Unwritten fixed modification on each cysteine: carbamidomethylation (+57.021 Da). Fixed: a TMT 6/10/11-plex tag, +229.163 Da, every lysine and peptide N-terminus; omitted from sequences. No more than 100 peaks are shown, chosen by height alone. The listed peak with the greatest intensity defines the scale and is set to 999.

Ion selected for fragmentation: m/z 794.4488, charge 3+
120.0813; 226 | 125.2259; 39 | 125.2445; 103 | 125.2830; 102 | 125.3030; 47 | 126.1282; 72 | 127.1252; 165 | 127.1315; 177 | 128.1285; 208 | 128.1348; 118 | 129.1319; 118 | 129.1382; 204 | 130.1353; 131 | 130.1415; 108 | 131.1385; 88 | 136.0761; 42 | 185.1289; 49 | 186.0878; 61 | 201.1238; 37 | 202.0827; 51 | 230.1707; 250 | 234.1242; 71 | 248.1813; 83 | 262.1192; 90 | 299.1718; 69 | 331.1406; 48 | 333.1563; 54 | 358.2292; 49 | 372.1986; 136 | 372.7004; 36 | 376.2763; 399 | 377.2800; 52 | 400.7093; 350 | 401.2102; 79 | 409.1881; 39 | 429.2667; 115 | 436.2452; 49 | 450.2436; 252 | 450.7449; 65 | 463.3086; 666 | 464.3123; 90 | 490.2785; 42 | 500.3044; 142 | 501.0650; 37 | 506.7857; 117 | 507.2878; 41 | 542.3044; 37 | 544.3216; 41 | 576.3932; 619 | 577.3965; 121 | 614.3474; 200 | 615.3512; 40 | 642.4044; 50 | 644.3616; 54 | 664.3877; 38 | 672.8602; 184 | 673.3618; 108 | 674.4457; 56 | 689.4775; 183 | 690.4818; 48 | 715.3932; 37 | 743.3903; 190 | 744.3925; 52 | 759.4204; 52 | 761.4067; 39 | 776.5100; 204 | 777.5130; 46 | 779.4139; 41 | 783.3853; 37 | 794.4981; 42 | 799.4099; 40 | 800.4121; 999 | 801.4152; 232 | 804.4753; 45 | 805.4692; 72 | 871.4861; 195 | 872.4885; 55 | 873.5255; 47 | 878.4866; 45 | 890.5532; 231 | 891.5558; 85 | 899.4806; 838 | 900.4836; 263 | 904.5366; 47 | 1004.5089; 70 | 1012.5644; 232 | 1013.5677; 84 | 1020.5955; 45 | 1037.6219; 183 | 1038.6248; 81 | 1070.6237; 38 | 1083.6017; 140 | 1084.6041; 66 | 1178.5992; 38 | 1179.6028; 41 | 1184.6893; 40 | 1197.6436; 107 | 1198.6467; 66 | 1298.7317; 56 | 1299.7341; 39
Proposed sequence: GAAANEGVLANFFNSLLSK
Probability correct: 99%
Other possibilities: none
Molecular formula: C102[13C]8H175N25[15N]2O31 | Calculated mass: 2380.3156 Da | Error: +3.7 ppm | Share of listed intensity explained: 77% | Cleavages seen: 17 of 18 | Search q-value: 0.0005 | Source protein: Dynein light intermediate chain (DYNC1LI2, A0A8C5CDC9) | Measured neutral mass: 2380.325 Da
Annotation:
120.08,immonium F
126.13,reporter ion
127.13,reporter ion
127.13,reporter ion
128.13,reporter ion
128.13,reporter ion
129.13,reporter ion
129.14,reporter ion
130.14,reporter ion
130.14,reporter ion
131.14,reporter ion
185.13,int. LA
186.09,int. AN
201.12,int. SL
202.08,int. NS
230.17,cleaved tag
234.12,int. NF-CO
262.12,int. NF
299.17,int. LAN
333.16,int. ANF
358.23,b2
376.28,y1
377.28,y1 13C
409.19,int. NFF
429.27,b3
463.31,y2
464.31,y2 13C
500.30,b4
576.39,y3
577.40,y3 13C
614.35,b5
615.35,b5 13C
689.48,y4
690.48,y4 13C
715.39,a6
743.39,b6
744.39,b6 13C
776.51,y5
777.51,y5 13C
783.39,b7-NH3
800.41,b7
801.42,b7 13C
871.49,a8
872.49,a8 13C
873.53,y6-NH3
890.55,y6
891.56,y6 13C
899.48,b8
900.48,b8 13C
1012.56,b9
1013.57,b9 13C
1020.60,y7-NH3
1037.62,y7
1038.62,y7 13C
1083.60,b10
1084.60,b10 13C
1184.69,y8
1197.64,b11
1198.65,b11 13C
1298.73,y9
1299.73,y9 13C

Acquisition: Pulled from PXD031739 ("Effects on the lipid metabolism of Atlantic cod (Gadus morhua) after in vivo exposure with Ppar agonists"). Taxonomy: Gadus morhua. Conditions of this sample: material: liver. The peptides result from digestion with trypsin. The instrument in this experiment was Q Exactive; ions were fragmented by HCD.